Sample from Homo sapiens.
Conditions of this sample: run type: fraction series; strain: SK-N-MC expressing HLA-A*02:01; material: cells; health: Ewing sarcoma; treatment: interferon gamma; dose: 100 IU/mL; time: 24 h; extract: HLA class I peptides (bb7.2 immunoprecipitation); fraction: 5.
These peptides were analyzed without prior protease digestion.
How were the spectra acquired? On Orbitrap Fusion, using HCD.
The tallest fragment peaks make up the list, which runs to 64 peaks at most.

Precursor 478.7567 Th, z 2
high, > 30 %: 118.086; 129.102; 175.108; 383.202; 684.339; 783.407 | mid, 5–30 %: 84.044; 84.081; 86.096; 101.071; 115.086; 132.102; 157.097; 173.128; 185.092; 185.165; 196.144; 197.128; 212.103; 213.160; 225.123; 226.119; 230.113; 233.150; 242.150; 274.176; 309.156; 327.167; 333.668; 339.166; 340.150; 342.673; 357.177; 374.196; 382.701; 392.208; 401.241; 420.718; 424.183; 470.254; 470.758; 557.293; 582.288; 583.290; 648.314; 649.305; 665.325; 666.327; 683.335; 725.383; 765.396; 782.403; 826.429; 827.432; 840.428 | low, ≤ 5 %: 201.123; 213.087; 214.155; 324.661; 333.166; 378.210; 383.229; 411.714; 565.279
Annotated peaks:
y1	118.086
y2	175.108
y3	274.176
b2	242.150
b3	357.177
b5	582.288
b6	683.335
b7	782.403
y2-18	157.097
b2-17	225.123
b3-18	339.166
b3-17	340.150
b6-18	665.325
a1	101.071
a2	214.155
int. PQT-18	309.156
int. PQT	327.167
immonium Q-17	84.044
immonium L/I	86.096
Hits:
1) QLDPQTVGV | 0.99
Formula: C41H69N11O15
Precursor error: +1.4 ppm
Share of listed intensity explained: 40%
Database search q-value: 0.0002
Organism: Homo sapiens